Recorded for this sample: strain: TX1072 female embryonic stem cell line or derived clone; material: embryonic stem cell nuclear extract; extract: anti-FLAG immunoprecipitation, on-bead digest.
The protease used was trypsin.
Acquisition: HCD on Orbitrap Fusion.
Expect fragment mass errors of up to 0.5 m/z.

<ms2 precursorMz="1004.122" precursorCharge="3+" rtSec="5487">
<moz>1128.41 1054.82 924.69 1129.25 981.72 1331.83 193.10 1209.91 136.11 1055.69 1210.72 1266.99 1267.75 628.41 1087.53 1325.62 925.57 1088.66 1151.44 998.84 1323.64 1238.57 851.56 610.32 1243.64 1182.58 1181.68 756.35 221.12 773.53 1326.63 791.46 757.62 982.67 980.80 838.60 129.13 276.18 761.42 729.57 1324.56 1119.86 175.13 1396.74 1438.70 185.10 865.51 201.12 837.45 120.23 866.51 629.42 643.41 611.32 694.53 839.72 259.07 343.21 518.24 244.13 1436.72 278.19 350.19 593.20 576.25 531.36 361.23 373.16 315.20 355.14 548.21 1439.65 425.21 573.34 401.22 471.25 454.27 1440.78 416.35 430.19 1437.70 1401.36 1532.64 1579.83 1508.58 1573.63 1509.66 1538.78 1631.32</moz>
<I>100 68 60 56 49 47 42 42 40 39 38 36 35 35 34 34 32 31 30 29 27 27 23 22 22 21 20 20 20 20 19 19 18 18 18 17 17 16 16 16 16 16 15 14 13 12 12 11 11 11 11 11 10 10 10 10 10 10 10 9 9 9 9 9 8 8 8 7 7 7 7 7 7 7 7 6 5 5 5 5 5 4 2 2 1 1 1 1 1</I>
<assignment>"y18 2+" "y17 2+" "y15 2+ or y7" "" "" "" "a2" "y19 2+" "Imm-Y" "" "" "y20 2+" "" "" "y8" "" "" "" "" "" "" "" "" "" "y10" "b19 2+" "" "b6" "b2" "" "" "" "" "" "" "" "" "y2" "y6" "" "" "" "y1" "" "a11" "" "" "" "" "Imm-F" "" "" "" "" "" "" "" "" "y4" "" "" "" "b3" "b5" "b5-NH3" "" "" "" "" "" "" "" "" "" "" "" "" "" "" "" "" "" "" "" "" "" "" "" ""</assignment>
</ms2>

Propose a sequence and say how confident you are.
GYEENYFFIFREGDGVYYNELETR
ID confidence: 0.99

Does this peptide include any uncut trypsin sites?
1 found, after R11.

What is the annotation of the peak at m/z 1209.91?
The peak at m/z 1209.91 comes from y19 2+, that is, the last 19 residues (YFFIFREGDGVYYNELETR), charge 2+.

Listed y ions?
y1, y2, y4, y6, y8, y10, y17, y18, y19 and y20.

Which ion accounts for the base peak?
m/z 1128.41 corresponds to y18 2+, i.e. the last 18 residues (FFIFREGDGVYYNELETR), charge 2+.